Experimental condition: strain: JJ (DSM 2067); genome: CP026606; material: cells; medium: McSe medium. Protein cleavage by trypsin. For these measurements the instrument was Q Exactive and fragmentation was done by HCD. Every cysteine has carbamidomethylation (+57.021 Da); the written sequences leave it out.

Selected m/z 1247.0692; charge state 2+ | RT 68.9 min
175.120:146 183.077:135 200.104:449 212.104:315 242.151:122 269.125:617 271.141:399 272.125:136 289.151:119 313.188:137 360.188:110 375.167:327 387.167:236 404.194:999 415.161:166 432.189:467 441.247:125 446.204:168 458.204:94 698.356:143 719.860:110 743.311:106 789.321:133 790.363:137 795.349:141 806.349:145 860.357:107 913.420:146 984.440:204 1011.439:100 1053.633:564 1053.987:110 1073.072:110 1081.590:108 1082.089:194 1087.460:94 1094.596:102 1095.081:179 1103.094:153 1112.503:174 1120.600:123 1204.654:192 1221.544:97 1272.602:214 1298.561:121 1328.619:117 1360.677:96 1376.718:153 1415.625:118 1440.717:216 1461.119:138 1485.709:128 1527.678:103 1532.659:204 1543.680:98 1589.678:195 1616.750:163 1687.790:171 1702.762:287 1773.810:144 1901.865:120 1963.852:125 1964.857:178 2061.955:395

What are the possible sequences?
- GPNYPNYAMNVGHQGEYAGIAQAA (confidence 0.99)

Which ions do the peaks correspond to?
int AGI (242.151), b3 (269.125), y3-H2O (271.141), y3-NH3 (272.125), y3 (289.151), int IAQ (313.188), y4 (360.188), int PNY (375.167), a4 (404.194), b4-NH3 (415.161), b4 (432.189), int PNYA (446.204), b7-NH3 (789.321), b7 (806.349), b8-NH3 (860.357), b11 (1221.544), y13 (1272.602), b13 (1415.625), y15 (1485.709), b14 (1543.680), y16 (1616.750), y17 (1687.790), b18 (1963.852), b18 isotope (1964.857), y20 (2061.955)

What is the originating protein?
Methyl-coenzyme M reductase subunit alpha (HNP86_000167, A0A7J9NQV7), residues 475 to 498 (other genes whose proteins hold it: 4).

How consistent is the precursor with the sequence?
The expected m/z is 1247.0662, making the error +2.4 ppm.

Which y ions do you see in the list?
y3, y4, y13, y15, y16, y17 and y20.